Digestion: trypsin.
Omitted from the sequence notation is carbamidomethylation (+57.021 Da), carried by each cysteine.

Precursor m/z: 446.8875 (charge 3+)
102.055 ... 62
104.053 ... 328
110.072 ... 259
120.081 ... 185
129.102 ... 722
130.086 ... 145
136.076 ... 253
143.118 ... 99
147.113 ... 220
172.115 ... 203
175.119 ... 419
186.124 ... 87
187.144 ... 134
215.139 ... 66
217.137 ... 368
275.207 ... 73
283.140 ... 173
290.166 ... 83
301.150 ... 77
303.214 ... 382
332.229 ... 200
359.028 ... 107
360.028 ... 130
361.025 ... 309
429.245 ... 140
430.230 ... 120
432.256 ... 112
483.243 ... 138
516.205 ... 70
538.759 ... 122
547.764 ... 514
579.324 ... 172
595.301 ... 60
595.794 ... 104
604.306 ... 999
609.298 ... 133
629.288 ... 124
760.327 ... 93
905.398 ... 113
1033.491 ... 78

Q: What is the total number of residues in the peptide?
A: Residues: 10.

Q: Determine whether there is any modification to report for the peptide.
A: No, there is none to report.

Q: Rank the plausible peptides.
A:
- MLERDDFEKR [almost certain]

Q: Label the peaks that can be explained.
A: {"immonium E": 102.055, "immonium M": 104.053, "immonium F": 120.081, "y1": 175.119, "a2": 217.137, "y4²⁺": 290.166, "y2": 303.214, "y3": 432.256, "y7²⁺": 483.243, "int. ERDD": 516.205, "y8-H2O²⁺": 538.759, "y8²⁺": 547.764, "y4": 579.324, "y9-H2O²⁺": 595.301, "y9-NH3²⁺": 595.794, "y9²⁺": 604.306, "b6": 760.327}